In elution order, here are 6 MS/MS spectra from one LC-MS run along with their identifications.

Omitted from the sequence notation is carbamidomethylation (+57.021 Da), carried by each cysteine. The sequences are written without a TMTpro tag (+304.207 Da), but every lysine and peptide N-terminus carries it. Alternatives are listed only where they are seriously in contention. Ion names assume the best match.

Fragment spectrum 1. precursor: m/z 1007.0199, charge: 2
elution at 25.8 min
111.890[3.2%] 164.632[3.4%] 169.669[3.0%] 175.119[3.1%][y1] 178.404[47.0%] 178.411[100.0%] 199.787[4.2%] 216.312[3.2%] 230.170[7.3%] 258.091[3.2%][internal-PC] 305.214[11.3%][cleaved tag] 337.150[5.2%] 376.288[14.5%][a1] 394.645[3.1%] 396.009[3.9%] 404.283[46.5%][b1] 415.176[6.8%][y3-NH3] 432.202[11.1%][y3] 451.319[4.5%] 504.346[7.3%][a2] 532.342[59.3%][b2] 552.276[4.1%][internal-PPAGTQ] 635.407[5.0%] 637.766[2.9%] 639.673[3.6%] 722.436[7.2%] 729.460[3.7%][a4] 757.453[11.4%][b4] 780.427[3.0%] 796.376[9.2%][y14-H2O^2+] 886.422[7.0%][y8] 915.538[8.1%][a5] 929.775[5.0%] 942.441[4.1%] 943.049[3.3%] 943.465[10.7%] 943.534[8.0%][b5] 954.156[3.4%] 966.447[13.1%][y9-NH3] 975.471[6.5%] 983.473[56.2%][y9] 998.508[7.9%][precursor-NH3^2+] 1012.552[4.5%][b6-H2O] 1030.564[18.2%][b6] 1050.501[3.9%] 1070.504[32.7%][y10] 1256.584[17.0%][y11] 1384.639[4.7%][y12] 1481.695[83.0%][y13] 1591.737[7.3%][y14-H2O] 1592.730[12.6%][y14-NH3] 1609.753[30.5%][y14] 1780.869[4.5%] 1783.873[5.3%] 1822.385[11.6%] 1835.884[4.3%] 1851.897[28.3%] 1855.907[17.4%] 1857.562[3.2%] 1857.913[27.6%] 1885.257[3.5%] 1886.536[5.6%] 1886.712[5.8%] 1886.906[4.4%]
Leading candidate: VQPQWSPPAGTQPCR (prob. 99%)
Calculated monoisotopic mass: 2012.0223 Da
Share of listed intensity explained: 58%
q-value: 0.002

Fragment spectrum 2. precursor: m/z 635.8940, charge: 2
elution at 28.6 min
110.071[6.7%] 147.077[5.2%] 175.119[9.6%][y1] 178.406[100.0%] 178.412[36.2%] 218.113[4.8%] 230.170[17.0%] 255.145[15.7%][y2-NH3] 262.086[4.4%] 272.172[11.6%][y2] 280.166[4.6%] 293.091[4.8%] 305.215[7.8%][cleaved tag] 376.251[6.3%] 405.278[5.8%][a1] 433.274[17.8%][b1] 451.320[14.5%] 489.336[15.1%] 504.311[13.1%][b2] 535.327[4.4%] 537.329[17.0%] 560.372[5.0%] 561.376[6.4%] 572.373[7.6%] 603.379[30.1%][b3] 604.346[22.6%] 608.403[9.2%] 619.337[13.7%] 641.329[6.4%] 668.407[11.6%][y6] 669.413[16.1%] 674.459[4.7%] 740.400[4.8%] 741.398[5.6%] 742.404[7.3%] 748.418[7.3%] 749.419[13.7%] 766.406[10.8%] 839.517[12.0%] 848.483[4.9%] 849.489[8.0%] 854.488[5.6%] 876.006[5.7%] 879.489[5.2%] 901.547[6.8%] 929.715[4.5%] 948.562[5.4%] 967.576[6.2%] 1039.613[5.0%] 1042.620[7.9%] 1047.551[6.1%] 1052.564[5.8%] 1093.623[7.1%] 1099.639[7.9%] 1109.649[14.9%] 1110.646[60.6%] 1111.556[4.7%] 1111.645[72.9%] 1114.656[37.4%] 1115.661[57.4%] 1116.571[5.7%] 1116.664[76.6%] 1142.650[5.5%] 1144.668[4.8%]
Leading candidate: QAVPISVPR (prob. 90%)
Calculated monoisotopic mass: 1269.7730 Da
Share of listed intensity explained: 13%
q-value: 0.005

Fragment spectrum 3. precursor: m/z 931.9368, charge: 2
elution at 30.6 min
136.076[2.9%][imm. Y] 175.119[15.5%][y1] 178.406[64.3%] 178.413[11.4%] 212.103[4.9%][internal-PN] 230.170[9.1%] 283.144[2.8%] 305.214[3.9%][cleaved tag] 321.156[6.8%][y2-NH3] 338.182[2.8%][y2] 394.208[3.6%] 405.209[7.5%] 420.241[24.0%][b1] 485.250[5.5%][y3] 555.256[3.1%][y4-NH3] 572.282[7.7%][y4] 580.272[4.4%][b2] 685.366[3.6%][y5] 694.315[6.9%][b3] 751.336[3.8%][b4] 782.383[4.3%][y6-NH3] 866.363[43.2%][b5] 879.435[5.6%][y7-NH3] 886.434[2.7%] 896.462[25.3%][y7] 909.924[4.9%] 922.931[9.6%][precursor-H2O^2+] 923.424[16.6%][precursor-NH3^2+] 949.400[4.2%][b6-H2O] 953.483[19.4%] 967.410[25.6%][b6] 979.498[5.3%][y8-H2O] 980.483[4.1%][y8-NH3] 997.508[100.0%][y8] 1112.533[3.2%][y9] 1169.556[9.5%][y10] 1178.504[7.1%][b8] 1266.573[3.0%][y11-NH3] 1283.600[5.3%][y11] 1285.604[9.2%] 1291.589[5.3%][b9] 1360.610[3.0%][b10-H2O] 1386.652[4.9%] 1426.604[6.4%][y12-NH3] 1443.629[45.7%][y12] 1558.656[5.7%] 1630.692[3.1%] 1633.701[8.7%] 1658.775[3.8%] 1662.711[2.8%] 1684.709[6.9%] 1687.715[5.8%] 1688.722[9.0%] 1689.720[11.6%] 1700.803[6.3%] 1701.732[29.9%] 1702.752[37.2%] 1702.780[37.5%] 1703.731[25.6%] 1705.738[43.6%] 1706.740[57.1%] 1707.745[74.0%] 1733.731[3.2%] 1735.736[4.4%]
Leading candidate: DCNGDTPNLSFYR (prob. 99%)
Calculated monoisotopic mass: 1861.8590 Da
Share of listed intensity explained: 45%
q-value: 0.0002

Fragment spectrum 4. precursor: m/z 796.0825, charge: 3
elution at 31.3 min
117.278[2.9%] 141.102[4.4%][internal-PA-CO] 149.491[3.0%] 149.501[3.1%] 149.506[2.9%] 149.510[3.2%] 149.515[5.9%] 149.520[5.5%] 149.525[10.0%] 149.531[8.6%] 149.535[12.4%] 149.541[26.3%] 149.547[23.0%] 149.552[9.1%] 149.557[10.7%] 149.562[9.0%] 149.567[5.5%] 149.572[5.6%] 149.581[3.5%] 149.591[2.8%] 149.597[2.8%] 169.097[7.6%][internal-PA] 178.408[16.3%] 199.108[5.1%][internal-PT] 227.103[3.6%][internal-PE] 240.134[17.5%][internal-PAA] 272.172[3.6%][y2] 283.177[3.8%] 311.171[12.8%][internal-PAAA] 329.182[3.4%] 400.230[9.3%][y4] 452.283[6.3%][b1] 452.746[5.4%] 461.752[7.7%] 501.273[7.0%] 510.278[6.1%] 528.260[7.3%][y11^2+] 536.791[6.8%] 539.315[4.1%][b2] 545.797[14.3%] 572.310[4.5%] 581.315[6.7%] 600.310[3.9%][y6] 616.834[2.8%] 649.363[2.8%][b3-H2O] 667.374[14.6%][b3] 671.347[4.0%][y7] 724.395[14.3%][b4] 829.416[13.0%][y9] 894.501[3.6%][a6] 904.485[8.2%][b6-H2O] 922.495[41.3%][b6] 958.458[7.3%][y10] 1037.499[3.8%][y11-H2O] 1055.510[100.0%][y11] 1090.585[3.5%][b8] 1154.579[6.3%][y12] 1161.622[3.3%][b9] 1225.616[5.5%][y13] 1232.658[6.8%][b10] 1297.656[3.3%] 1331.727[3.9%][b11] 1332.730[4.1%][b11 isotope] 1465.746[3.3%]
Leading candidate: FSQGPTPAAAVPEGTAAEGAPR (prob. 99%)
Calculated monoisotopic mass: 2385.2249 Da
Share of listed intensity explained: 57%
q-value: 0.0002

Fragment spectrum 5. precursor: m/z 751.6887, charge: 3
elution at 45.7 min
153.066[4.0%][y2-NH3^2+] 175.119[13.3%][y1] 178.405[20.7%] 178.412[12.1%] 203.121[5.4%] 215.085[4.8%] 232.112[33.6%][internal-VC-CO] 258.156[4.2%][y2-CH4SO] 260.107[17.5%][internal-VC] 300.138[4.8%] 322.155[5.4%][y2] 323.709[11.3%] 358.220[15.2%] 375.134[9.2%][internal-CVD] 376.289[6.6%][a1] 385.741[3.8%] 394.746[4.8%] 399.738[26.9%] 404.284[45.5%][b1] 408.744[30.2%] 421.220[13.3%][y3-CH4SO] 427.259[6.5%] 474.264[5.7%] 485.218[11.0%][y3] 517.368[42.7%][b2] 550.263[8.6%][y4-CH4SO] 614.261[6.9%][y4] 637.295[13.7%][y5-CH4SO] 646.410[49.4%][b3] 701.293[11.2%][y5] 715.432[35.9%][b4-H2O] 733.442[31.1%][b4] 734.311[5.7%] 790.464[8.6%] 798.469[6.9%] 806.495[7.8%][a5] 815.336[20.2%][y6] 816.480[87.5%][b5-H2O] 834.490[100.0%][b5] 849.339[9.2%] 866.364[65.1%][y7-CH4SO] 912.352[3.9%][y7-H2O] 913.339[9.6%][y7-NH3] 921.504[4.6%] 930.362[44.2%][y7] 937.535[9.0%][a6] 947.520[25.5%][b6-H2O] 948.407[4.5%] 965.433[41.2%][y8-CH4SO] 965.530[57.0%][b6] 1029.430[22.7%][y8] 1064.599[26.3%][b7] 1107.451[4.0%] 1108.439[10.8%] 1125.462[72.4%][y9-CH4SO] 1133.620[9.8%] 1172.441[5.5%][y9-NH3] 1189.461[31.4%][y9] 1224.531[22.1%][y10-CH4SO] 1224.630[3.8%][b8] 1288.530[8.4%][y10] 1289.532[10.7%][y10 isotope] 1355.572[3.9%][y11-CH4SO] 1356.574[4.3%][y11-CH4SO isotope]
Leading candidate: VLESTMVCVDNSEYM[+15.9949]R (prob. 99%)
Calculated monoisotopic mass: 2252.0448 Da
Share of listed intensity explained: 83%
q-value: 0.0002

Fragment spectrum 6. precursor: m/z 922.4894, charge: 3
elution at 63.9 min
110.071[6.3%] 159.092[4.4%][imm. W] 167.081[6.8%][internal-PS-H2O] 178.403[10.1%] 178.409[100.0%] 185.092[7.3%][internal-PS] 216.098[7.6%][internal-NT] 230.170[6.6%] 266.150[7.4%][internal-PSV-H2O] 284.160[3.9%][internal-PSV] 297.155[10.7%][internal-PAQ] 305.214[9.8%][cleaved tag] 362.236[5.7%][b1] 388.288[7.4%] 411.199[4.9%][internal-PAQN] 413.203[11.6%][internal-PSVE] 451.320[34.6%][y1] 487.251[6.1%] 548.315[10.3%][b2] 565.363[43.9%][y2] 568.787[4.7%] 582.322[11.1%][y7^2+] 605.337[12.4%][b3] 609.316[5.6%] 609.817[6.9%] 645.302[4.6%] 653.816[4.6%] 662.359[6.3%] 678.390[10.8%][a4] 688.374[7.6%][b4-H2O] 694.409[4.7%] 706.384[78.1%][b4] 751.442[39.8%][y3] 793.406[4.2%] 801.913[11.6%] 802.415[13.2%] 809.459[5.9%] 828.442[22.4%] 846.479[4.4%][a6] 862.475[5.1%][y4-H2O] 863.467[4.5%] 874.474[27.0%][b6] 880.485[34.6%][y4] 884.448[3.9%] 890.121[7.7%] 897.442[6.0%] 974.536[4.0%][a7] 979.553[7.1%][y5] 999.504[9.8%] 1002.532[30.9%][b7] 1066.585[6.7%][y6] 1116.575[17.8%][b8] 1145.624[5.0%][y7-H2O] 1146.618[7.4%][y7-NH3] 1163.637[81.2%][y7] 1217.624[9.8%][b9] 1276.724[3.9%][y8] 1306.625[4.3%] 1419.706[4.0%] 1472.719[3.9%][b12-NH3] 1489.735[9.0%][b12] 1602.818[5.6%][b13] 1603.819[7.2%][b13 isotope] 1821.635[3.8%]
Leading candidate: GWGTPAQNTGTNLPSVEWNK (prob. 99%)
Calculated monoisotopic mass: 2764.4430 Da
Share of listed intensity explained: 69%
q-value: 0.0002

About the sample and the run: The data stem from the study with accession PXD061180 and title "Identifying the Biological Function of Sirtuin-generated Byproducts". organism=Homo sapiens. Recorded for this sample: strain: HCT116; material: cell lysate; extract: soluble fraction after 48-58 °C heat gradient; multiplexed treatments: water control, O-acetyl-ADP-ribose, ADP-ribose, nicotinamide, NAD, AMP (1 mM each). Protein cleavage by trypsin. Fragmentation was carried out by HCD, with Orbitrap Fusion Lumos as the instrument.